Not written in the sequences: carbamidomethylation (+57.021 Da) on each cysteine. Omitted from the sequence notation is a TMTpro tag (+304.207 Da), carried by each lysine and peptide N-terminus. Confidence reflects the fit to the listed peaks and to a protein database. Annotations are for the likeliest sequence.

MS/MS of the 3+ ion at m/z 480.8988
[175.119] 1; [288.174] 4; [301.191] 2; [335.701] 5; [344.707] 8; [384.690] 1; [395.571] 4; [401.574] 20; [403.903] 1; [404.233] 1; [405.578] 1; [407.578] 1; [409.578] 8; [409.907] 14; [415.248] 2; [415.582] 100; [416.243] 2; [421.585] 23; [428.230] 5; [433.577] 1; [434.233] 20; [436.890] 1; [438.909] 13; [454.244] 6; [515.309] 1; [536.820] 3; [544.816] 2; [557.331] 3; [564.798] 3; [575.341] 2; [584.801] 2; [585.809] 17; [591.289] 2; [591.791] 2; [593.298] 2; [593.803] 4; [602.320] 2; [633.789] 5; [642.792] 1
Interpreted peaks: y(1) +R 175.12; y(4) +PFR 575.34; y(4)++ 288.17; b(7)++ 633.79; y(4)-H2O 557.33; b(3)-H3PO4++ 301.19; b(4)-H3PO4++ 384.69; b(7)-H3PO4++ 584.80
Hits:
1) RAS(+79.97)S(+79.97)PFRR - highly likely, 90%
Chemical formula: C49[13C]7H96N18[15N]2O20P2; Monoisotopic mass: 1439.6761 Da; Error: -1.0 ppm; Bond coverage: 2 of 7; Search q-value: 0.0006; Organism: Mus musculus; Precursor neutral mass: 1439.675 Da; Order not shown by the fragments: R1-S4, P5-R7

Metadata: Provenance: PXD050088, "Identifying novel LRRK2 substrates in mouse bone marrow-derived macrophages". Organism: Mus musculus. Cells lysed in urea buffer, reduced, alkylated, digested with LysC and trypsin, TMTpro 16-plex labelled and pooled. Phosphopeptides enriched by sequential metal oxide affinity chromatography (SMOAC), basic reversed-phase fractionated, analysed on an Orbitrap Eclipse with HCD MS2 or SPS MS3. Recorded for this sample: material: bone marrow-derived macrophages. The proteins were cleaved with trypsin. Mass spectrometer Orbitrap Eclipse, fragmentation CID.